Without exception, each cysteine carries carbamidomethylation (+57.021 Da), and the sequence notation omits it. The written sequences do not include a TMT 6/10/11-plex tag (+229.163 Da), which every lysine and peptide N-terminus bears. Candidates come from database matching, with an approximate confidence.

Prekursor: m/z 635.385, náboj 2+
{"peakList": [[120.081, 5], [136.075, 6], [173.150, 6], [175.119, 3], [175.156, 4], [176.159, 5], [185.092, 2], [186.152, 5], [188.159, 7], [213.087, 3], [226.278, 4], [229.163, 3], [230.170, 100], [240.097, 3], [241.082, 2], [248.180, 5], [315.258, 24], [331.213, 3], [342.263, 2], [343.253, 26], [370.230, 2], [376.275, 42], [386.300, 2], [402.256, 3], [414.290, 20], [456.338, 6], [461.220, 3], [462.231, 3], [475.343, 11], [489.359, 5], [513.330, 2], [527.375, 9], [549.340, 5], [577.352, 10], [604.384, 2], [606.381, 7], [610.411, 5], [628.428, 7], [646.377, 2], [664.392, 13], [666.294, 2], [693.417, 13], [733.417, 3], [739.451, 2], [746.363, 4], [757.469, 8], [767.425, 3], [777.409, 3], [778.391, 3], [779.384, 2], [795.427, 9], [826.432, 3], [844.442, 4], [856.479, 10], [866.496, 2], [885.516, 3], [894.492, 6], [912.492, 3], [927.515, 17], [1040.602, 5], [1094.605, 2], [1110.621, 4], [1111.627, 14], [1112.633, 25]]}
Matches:
1. IAYSMVK (near certain)
Calculated mass: 1268.7568 Da
Cleavages seen: 6 of 6
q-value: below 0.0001
From protein: Mitochondrial inner membrane m-AAA protease component paraplegin (SPG7, Q9UQ90)
Taxon: Homo sapiens
Precursor neutral mass: 1268.755 Da
Ion assignments: 376.275 [y_1+], 475.343 [y_2+], 606.381 [y_3+], 693.417 [y_4+], 856.479 [y_5+], 927.515 [y_6+], 343.253 [b_1+], 414.290 [b_2+], 577.352 [b_3+], 664.392 [b_4+], 795.427 [b_5+], 894.492 [b_6+], 646.377 [b_4-H2O+], 777.409 [b_5-H2O+], 315.258 [a_1+], 386.300 [a_2+], 767.425 [a_5+], 866.496 [a_6+], 136.075 [immonium Y], 230.170 [whole tag]

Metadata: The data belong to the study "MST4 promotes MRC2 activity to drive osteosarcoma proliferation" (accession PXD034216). Species sampled: Homo sapiens. Sample conditions: strain: SaOS-2; material: osteosarcoma cells; tmt mix: MST4 overexpression and empty vector control, three replicates each. For digestion, trypsin was used. The instrument in this experiment was Orbitrap Fusion; ions were fragmented by HCD.